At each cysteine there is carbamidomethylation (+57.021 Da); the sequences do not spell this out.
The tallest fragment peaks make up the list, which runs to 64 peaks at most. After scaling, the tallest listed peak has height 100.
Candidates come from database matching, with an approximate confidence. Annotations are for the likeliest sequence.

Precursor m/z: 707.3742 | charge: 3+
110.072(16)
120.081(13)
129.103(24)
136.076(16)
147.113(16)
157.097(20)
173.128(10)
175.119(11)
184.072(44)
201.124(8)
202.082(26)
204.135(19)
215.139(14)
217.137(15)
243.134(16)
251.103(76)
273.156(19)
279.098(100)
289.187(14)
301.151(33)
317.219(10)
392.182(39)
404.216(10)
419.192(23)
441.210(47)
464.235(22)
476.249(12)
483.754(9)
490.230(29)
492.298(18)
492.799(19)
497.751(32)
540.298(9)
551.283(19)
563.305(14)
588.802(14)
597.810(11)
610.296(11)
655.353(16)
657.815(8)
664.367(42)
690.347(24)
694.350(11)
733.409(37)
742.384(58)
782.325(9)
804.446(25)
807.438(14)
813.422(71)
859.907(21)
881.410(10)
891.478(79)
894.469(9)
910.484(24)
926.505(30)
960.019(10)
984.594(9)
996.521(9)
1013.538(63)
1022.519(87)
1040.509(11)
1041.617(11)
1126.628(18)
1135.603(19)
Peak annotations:
110.07 → imm(H)
129.10 → y(1)-H2O
147.11 → y(1)
184.07 → b(2)-H2O
202.08 → b(2)
204.14 → y(2)
273.16 → a(3)
301.15 → b(3)
317.22 → y(3)
441.21 → b(8)++
497.75 → b(9)++
588.80 → b(11)-H2O++
597.81 → b(11)++
655.35 → y(6)
742.38 → y(7)
813.42 → y(8)
881.41 → b(8)
910.48 → y(17)++
926.51 → y(9)
960.02 → y(18)++
1013.54 → y(10)
1126.63 → y(11)
Plausible peptides:
#1 [Carbamyl]-SAVADKHELLSLASSNHLGK - 99%
Modified residues: carbamylation on the N-terminus
Monoisotopic mass: 2119.1022 Da
Error: -0.7 ppm
Share of listed intensity explained: 39%
Bonds covered: 12 of 19
Protein's organism: Homo sapiens
Order taken from the database: S1-A2, A4-E8, S15-H17

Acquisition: Biological source: Homo sapiens. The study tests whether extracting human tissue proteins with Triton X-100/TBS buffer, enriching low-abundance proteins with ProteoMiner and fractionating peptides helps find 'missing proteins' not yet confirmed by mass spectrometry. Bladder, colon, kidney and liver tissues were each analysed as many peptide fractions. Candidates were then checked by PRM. Experimental condition: material: bladder tissue; method: LC-MS/MS, Q Exactive HF. Digest: trypsin. The experiment used HCD for fragmentation.